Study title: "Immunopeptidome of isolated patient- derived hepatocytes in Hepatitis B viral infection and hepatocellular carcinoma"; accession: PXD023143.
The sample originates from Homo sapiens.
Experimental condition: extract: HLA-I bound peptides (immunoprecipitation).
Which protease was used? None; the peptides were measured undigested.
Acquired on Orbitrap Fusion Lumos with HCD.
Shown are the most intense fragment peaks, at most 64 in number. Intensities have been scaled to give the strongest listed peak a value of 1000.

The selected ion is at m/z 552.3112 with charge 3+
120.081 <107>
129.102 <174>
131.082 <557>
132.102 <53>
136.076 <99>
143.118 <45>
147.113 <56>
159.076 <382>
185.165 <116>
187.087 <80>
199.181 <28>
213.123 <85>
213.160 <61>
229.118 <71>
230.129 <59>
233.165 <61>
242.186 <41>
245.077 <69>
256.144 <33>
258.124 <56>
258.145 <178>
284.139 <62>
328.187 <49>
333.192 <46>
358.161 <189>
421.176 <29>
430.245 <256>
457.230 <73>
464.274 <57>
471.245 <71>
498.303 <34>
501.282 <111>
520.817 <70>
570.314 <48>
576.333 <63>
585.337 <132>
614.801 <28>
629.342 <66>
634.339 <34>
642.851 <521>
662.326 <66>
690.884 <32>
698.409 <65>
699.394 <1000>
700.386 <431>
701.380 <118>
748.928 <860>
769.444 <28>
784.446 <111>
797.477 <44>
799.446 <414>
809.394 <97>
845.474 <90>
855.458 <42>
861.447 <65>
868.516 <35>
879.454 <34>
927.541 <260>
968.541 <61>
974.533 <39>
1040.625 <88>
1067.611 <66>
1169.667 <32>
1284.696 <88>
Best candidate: SAVLDELKVAQAPWK
Confidence: high
Modified residues: none
Chemical formula: C76H123N19O22
Calculated mass: 1653.9090 Da
Explained intensity: 75%
Order not shown by the fragments: V9-A10
Interpreted peaks: y_1-H2O+ = 129.10, a_2+ = 131.08, y_1+ = 147.11, b_2+ = 159.08, internal VL-CO = 185.17, internal VL = 213.16, internal LD = 229.12, internal LK = 242.19, internal DE = 245.08, internal PW-CO = 256.14, b_3+ = 258.15, internal PW = 284.14, internal VLD = 328.19, y_2+ = 333.19, internal LDE = 358.16, y_3+ = 430.25, internal VLDE = 457.23, y_8++ = 464.27, internal LDEL = 471.25, y_4+ = 501.28, y_9++ = 520.82, y_10-H2O++ = 576.33, y_10++ = 585.34, y_5+ = 629.34, y_11-NH3++ = 634.34, y_11++ = 642.85, y_12-NH3++ = 690.88, y_12++ = 699.39, y_13++ = 748.93, y_14++ = 784.45, y_7+ = 799.45, y_8+ = 927.54, y_9+ = 1040.63, y_10+ = 1169.67, y_11+ = 1284.70